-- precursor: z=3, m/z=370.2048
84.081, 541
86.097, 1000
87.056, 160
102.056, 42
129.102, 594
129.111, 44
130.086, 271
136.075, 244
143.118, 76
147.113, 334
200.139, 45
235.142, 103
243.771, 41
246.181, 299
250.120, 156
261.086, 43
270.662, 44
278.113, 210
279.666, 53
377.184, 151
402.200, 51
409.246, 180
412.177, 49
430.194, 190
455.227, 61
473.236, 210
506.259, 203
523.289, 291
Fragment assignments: imm K-NH3 84.081, imm L/I 86.097, imm N 87.056, imm E 102.056, y1-H2O 129.102, y1-NH3 130.086, imm Y 136.075, y1 147.113, b2 200.139, y2 246.181, NY-CO internal 250.120, NY internal 278.113, NYV internal 377.184, KESG internal 402.200, y3 409.246, b5-H2O 455.227, b5 473.236, y4-NH3 506.259, y4 523.289
Peptide: AKESGLNYVK, probability 99%
PTMs: none | Calculated mass: 1107.5924 Da | Intensity explained: 89% | Neutral mass: 1107.593 Da | Order not fixed by the main ion series: A1-K2, E3-G5

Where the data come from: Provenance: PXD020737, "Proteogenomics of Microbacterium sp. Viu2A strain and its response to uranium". The biological source of the sample is Microbacterium sp. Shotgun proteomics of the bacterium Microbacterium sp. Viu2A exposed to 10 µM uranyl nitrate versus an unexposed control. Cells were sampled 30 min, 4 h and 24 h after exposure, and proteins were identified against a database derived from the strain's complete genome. Sample conditions: strain: Viu2A. The protease here was trypsin. MS used: Q Exactive HF.